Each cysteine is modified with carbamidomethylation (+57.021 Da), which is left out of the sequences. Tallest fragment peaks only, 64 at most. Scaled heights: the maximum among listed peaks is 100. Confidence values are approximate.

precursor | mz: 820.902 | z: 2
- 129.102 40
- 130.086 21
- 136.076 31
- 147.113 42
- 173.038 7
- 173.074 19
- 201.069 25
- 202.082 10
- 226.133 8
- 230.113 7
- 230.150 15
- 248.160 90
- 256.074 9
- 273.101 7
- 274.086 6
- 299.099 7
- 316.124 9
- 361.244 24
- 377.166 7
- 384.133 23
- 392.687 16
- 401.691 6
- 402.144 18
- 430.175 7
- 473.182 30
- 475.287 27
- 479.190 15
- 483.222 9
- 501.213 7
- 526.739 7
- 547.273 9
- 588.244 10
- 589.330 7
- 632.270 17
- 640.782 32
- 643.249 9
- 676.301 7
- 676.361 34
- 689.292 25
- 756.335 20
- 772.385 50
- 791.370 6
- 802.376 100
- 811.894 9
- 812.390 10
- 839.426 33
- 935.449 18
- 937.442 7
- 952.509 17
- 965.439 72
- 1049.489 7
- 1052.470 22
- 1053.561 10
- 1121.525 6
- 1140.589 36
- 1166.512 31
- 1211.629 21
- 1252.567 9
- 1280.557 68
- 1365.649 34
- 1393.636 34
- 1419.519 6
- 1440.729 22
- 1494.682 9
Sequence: none found
Observed mass: 1639.789 Da

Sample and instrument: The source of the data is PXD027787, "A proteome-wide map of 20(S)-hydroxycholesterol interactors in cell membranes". Organism(s): Mus musculus. Recorded for this sample: strain: NIH3T3; material: cell lysate; extract: biotinylated 20(S)-hydroxycholesterol probe pulldown. Peptides were produced with trypsin as the protease. Fragmentation technique: HCD.